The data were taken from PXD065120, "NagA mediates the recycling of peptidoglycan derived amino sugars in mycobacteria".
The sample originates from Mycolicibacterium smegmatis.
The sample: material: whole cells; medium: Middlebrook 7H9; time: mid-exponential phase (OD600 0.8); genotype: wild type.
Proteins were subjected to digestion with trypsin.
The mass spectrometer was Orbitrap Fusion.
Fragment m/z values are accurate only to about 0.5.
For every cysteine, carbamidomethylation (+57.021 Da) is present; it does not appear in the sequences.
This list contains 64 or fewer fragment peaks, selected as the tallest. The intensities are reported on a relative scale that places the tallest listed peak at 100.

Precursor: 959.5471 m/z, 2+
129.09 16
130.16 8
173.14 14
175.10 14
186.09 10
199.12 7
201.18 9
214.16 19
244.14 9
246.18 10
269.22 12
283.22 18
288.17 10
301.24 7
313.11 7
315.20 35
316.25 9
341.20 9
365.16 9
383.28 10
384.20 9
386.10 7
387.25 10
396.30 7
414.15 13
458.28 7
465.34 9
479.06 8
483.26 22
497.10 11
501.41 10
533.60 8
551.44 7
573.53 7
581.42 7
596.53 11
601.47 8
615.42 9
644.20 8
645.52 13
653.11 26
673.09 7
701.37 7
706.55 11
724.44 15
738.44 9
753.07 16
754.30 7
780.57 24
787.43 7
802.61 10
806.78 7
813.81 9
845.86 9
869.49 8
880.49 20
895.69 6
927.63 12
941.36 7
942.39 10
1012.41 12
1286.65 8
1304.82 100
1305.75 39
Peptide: TVNVSIPTILRPHTGGQK (confidence 90%)
Chemical formula: C84H144N26O25; Calculated mass: 1917.0796 Da; Protein match: ThiS family protein (MSMEG_4906, A0R1X3); Protein positions: 2-19; Species: Mycolicibacterium smegmatis; Neutral mass: 1917.080 Da
Fragment annotation: [(724.44, "y7"), (880.49, "y8"), (1304.82, "y12"), (653.11, "y12^2"), (753.07, "y14^2"), (802.61, "y15^2"), (201.18, "b2"), (315.20, "b3"), (414.15, "b4"), (501.41, "b5"), (129.09, "y1-H2O"), (1286.65, "y12-H2O"), (396.30, "b4-H2O"), (483.26, "b5-H2O"), (173.14, "a2"), (1305.75, "y12 M+1")]